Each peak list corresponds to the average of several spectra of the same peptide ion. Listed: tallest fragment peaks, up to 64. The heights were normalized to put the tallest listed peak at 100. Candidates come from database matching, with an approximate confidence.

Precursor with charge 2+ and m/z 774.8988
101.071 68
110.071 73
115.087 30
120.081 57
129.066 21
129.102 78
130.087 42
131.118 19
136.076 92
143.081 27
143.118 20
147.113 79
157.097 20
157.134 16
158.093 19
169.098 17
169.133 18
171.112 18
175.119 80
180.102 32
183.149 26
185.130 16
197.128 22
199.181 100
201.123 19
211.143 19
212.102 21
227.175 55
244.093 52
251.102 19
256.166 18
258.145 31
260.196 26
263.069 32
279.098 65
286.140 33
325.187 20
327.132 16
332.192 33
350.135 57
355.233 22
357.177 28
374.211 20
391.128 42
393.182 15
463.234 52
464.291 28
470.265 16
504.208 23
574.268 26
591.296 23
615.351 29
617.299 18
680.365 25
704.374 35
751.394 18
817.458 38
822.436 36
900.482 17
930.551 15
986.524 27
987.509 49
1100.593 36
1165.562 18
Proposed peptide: AALQDEVAASEGFLK 99%
Mods: none
Elemental formula: C68H109N17O24
Source protein: Lysine/arginine/ornithine-binding periplasmic protein (argT, P09551)
Position in protein: 179-193
Stretches of unproven order: D5-V7, S10-E11, G12-F13
Peak identities: 147.113 -> y1, 260.196 -> y2, 464.291 -> y4, 680.365 -> y6, 751.394 -> y7, 822.436 -> y8, 1165.562 -> y11, 143.081 -> b2, 256.166 -> b3, 129.102 -> y1-H2O, 130.087 -> y1-NH3, 115.087 -> a2, 101.071 -> Q immonium, 120.081 -> F immonium

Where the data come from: In terms of species, the sample is from Escherichia coli. Fragmentation method: HCD.